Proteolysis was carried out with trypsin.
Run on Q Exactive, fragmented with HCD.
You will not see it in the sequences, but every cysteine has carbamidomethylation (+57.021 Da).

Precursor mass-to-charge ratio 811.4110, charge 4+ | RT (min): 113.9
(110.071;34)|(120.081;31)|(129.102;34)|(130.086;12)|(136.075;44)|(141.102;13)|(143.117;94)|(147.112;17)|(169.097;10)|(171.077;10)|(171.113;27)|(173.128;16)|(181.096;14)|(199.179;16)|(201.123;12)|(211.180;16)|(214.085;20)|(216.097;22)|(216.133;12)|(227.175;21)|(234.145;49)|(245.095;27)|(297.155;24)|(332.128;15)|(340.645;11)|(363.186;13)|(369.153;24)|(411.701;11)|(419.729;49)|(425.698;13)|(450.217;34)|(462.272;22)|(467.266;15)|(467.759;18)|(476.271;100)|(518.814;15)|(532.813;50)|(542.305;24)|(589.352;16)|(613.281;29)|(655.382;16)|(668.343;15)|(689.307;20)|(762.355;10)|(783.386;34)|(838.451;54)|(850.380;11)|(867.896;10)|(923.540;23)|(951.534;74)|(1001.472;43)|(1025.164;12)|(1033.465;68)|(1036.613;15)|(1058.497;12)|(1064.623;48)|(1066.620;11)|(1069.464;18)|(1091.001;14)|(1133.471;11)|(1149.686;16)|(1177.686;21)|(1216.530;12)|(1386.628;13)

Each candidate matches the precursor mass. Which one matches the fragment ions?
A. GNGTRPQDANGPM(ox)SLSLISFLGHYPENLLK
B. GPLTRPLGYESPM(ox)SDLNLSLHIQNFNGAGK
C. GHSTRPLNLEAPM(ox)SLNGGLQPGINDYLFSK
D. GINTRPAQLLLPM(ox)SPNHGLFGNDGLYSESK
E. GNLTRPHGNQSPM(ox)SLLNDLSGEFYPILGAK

GINTRPAQLLLPM(ox)SPNHGLFGNDGLYSESK, listed as D. b and y ion matches: 1 for A, 2 for B, 2 for C, 21 for D and 2 for E.

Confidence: high
Peak assignments: 110.071 -> imm(H); 120.081 -> imm(F); 129.102 -> y1-H2O+; 130.086 -> y1-NH3+; 136.075 -> imm(Y); 141.102 -> PA-CO internal; 143.117 -> a2+; 147.112 -> y1+; 169.097 -> PA internal; 171.113 -> b2+; 199.179 -> LL-CO internal; 216.097 -> NT internal; 216.133 -> y2-H2O+; 227.175 -> LL internal; 234.145 -> y2+; 245.095 -> PM(ox) internal; 297.155 -> PAQ internal; 332.128 -> PM(ox)S internal; 363.186 -> y3+; 419.729 -> b8++; 450.217 -> y4+; 467.266 -> b9-H2O++; 467.759 -> b9-NH3++; 476.271 -> b9++; 532.813 -> b10++; 542.305 -> b5+; 589.352 -> b11++; 613.281 -> y5+; 689.307 -> y19+++; 762.355 -> y14++; 783.386 -> y7+; 838.451 -> b8+; 867.896 -> y16++; 923.540 -> a9+; 951.534 -> b9+; 1001.472 -> y19-CH4SO++; 1033.465 -> y19++; 1064.623 -> b10+; 1069.464 -> y10+; 1216.530 -> y11+